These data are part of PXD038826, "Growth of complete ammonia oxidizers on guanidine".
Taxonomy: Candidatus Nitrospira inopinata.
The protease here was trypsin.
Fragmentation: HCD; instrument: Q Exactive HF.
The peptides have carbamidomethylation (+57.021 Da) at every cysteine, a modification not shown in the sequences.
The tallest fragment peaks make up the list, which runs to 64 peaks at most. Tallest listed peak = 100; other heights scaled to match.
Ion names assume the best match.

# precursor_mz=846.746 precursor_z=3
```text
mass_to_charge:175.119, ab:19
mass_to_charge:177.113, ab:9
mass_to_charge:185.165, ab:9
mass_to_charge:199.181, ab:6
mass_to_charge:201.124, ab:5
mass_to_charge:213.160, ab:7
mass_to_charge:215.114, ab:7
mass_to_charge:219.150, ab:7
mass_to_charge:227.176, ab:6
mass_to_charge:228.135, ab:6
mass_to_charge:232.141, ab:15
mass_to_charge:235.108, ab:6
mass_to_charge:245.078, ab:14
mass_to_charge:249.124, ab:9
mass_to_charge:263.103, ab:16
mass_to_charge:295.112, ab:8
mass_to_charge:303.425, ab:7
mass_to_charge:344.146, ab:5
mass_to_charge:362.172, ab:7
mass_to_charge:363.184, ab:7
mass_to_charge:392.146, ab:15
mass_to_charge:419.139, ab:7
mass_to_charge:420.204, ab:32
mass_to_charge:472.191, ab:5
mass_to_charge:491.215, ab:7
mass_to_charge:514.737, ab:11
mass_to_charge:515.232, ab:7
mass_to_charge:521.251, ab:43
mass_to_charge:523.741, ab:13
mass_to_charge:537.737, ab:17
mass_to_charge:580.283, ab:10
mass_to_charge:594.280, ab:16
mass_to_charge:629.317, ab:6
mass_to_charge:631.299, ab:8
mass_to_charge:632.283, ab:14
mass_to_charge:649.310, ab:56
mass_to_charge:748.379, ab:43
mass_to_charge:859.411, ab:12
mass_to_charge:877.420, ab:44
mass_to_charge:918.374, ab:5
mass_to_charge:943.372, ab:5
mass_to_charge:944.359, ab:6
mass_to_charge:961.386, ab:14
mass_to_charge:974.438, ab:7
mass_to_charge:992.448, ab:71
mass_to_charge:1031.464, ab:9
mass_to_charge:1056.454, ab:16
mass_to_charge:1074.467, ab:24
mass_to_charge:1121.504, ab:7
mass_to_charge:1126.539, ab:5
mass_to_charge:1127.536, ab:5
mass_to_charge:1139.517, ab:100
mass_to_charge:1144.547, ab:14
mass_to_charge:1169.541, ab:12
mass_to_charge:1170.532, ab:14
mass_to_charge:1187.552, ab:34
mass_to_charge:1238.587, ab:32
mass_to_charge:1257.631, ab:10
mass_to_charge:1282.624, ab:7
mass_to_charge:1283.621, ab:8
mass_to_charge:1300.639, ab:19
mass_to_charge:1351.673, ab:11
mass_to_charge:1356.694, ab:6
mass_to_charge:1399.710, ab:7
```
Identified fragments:
175.119 y1
232.141 y2
363.184 y3
420.204 y4
521.251 y5
649.310 y6
748.379 y7
877.420 y8
992.448 y9
1139.517 y10
1238.587 y11
1351.673 y12
961.386 b7
1074.467 b8
537.737 b8²⁺
1187.552 b9
594.280 b9²⁺
1300.639 b10
1399.710 b11
215.114 y2-NH3
631.299 y6-H2O
632.283 y6-NH3
859.411 y8-H2O
974.438 y9-H2O
1121.504 y10-H2O
419.139 b3-H2O
943.372 b7-H2O
944.359 b7-NH3
472.191 b7-H2O²⁺
1056.454 b8-H2O
1169.541 b9-H2O
1170.532 b9-NH3
1282.624 b10-H2O
1283.621 b10-NH3
249.124 a2
185.165 internal LV-CO
199.181 internal IL-CO
213.160 internal LV
227.176 internal IL
228.135 internal VQ
235.108 internal FD-CO
245.078 internal DE
263.103 internal FD
344.146 internal DEV
362.172 internal VFD
392.146 internal FDE
491.215 internal VFDE
Hits: {"EFCTK(+43.01)HDILLVFDEVQTGMGR": 0.90}
Matched intensity: 86% | Bonds covered: 14 of 20 | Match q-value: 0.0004 | Source protein: Acetylornithine aminotransferase (argD, A0A0S4KP51) | Organism: Candidatus Nitrospira | Neutral mass: 2537.216 Da